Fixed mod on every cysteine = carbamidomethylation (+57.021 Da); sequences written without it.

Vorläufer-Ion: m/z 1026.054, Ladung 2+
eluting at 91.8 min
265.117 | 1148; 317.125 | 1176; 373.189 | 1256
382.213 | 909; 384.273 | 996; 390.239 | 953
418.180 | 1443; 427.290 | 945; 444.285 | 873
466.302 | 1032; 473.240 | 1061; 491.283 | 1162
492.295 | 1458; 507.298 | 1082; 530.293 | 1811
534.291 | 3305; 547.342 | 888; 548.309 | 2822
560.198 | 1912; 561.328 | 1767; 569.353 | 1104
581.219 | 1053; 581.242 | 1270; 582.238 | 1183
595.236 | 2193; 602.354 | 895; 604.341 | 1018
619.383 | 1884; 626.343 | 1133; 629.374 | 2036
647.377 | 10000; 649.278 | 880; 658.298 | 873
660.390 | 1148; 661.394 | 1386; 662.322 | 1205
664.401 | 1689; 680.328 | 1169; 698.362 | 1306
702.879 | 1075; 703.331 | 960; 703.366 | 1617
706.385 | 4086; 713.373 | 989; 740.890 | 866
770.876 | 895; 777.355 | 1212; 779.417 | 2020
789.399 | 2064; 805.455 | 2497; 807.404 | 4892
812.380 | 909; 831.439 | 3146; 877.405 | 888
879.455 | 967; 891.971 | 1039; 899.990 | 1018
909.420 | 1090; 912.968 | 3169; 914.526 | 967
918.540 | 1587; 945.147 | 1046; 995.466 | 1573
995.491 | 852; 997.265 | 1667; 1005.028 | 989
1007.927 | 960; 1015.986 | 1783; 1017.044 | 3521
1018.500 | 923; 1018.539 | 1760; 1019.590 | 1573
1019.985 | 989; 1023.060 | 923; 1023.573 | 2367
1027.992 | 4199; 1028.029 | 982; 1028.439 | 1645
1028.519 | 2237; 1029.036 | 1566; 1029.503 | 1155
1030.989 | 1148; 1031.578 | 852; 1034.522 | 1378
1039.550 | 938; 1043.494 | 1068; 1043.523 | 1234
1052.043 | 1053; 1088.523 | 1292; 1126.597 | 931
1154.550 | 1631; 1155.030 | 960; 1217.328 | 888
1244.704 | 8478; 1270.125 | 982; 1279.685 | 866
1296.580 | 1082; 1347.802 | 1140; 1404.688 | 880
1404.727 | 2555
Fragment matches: y6 706.385, y7 +V 805.455, y8 +L 918.540, y9 +T 1019.590, y11 +PQ 1244.704, y12 +C 1404.727, y12^2+ 702.879, y15^2+ +TGV 831.439, y16^2+ +Y 912.968, b3 +ILY 390.239, b4 +T 491.283, b5 +G 548.309, b6 +V 647.377, b7 +C 807.404, b5-H2O 530.293, b6-H2O 629.374, b7-H2O 789.399, a6 619.383, a7 779.417, prec-H2O^2+ 1017.044, internal-GVC 317.125
Peptide call: ILYTGVCPQTLVFEALAR
Chance of being right: 99%
Mods: only the fixed ones
Elemental formula: C94H151N23O26S
Intensity explained: 39%
Bond coverage: 10 of 17
Precursor neutral mass: 2050.093 Da
Order not shown by the fragments: P8-Q9, F13-R18

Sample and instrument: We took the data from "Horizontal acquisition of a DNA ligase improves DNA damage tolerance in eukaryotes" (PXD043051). Organism: Adineta vaga. Conditions of this sample: material: whole animal soluble protein extract. The peptides come from proteins digested with trypsin. These spectra were measured on timsTOF Pro.